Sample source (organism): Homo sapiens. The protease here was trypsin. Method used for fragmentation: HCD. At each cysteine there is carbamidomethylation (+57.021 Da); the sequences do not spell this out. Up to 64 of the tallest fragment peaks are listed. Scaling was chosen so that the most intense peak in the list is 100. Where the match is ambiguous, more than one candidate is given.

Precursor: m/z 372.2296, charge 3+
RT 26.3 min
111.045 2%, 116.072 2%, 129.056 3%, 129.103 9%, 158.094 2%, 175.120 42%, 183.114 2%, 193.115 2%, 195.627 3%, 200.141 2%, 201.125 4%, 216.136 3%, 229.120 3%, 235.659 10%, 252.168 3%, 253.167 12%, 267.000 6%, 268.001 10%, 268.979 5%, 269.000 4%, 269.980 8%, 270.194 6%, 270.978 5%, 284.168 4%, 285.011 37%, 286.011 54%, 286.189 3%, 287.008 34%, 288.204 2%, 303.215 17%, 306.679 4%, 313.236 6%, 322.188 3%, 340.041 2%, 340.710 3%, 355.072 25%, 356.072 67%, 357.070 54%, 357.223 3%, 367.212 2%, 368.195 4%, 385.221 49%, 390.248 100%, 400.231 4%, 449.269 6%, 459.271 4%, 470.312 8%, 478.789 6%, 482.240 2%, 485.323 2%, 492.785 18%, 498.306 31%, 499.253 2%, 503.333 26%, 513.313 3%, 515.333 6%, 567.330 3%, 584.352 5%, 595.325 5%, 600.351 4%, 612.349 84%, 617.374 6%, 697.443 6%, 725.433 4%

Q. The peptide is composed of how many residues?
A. Length: 9 residues.

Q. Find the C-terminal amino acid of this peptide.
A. Arginine, i.e. R.

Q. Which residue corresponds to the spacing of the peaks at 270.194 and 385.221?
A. Difference 115.027, in line with aspartate (D) (residue mass 115.027).

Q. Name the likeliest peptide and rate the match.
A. LRDLNISKR [very high, 99%]

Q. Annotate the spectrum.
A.
390.248  y3
612.349  b5
385.221  b3
175.120  y1
498.306  b4
503.333  y4
492.785  y8-NH3 2+
303.215  y2
253.167  b2-NH3
470.312  a4
697.443  a6
270.194  b2
617.374  y5
584.352  a5
595.325  b5-NH3
600.351  y5-NH3
201.125  IS internal
725.433  b6
306.679  b5 2+
368.195  b3-NH3
195.627  y3 2+
252.168  y4 2+
216.136  SK internal
357.223  a3
229.120  DL internal
286.189  y2-NH3
367.212  b3-H2O
485.323  y4-H2O
158.094  y1-NH3
193.115  b3 2+
183.114  IS-H2O internal